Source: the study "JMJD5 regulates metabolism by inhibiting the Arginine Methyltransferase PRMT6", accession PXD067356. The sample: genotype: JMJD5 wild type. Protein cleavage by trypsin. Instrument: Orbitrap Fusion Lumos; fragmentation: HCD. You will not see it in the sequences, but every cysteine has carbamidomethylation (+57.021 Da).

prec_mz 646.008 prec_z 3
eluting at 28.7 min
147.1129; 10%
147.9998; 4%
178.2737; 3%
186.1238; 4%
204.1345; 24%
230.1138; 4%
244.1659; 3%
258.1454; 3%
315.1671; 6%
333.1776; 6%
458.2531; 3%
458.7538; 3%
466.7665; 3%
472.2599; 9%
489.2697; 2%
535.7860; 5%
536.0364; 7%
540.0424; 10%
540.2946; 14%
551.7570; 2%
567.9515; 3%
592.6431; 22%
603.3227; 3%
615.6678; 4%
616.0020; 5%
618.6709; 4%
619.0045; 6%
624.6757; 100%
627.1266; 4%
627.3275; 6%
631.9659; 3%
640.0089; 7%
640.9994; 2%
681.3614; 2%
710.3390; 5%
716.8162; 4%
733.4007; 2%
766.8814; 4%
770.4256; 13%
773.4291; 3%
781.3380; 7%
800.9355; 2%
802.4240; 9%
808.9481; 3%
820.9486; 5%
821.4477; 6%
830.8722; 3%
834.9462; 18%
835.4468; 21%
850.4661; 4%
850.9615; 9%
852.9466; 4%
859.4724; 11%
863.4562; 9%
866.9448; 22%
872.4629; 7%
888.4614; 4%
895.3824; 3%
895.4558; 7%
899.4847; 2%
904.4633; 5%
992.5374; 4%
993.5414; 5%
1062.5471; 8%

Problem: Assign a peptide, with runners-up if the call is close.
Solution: AM[Oxidation]TALARFRQAQLEEGK
Assignment confidence: high

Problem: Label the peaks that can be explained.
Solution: 147.1129 is y1+ | 186.1238 is y2-H2O+ | 204.1345 is y2+ | 315.1671 is y3-H2O+ | 333.1776 is y3+ | 603.3227 is y10++ | 624.6757 is prec-CH4SO+++ | 640.0089 is prec-H2O+++ | 681.3614 is b12++ | 773.4291 is y13++ | 802.4240 is b14++ | 808.9481 is y14++ | 850.4661 is y15-H2O++ | 850.9615 is y15-NH3++ | 859.4724 is y15++ | 866.9448 is b15++ | 895.4558 is b16++

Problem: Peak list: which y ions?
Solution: y1, y2, y3, y10, y13, y14 and y15.